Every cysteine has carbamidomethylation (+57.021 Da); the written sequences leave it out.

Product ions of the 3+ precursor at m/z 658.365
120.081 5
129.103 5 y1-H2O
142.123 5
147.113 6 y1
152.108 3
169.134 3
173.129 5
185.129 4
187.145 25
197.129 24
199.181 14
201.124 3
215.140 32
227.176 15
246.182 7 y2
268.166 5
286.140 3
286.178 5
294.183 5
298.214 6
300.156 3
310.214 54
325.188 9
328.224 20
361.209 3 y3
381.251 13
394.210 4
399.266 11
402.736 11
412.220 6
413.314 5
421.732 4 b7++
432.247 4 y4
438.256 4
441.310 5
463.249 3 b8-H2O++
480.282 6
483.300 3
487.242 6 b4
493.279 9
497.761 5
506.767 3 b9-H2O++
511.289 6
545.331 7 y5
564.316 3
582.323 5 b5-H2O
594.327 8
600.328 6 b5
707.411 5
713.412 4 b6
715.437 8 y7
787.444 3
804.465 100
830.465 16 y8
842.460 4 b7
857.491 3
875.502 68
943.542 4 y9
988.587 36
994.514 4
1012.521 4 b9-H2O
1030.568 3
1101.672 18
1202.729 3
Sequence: [+42.0106]-GHLHLLETSIDGILADVK (confidence 0.25); or anything else (confidence 0.75)
Precursor neutral mass: 1972.073 Da

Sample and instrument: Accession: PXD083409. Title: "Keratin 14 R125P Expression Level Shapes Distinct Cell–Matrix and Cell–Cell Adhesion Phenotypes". Species: Homo sapiens. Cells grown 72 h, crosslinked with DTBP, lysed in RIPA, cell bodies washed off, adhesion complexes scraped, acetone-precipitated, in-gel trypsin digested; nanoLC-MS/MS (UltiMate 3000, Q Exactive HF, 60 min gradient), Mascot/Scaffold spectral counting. The sample: material: integrin adhesion complexes from keratinocytes; time: 72 h culture; extract: DTBP-crosslinked integrin adhesion complex isolation, in-gel trypsin digestion. The protein sample was treated with trypsin for digestion. Acquisition was done on Q Exactive HF.